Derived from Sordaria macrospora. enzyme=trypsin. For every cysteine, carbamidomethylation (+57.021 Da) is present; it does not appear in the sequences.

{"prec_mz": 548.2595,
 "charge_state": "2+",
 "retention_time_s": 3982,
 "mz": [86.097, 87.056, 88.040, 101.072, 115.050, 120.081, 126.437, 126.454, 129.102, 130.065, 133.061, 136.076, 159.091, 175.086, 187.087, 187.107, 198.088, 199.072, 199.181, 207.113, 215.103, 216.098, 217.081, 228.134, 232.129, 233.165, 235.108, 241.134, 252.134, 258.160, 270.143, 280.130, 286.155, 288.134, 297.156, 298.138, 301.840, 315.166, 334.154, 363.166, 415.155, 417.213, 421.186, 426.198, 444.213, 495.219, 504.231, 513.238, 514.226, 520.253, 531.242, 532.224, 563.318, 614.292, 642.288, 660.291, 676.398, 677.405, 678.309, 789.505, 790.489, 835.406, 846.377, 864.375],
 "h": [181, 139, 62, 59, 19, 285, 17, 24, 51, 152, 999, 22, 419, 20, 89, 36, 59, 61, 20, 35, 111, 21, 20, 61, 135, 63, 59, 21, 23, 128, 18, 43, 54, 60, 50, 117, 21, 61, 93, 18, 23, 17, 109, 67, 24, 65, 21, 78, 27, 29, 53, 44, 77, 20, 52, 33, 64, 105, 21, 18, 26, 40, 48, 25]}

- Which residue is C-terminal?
  It is asparagine (N).

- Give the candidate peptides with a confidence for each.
  ESVQSFWVN
Estimated probability: 99%
Close rivals: none

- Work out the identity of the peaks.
  87.056 N immonium; 101.072 Q immonium; 115.050 y1-H2O; 120.081 F immonium; 133.061 y1; 159.091 W immonium; 187.107 internal-SV; 198.088 internal-QS-H2O; 199.072 b2-H2O; 207.113 internal-SF-CO; 215.103 y2-NH3; 216.098 internal-QS; 217.081 b2; 228.134 internal-VQ; 232.129 y2; 235.108 internal-SF; 258.160 internal-WV-CO; 286.155 internal-WV; 297.156 internal-SVQ-H2O; 298.138 b3-H2O; 315.166 internal-SVQ; 334.154 internal-FW; 363.166 internal-QSF; 421.186 internal-SFW; 426.198 b4-H2O; 444.213 b4; 520.253 internal-SFWV; 531.242 b5; 660.291 b6-H2O; 678.309 b6; 846.377 b7-H2O

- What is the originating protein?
  Uncharacterized protein (SMACR_05066, A0A8S8ZZA4), residues 6 to 14.

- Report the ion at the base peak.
  It is y1 at m/z 133.061: the last residue (N), charge 1+.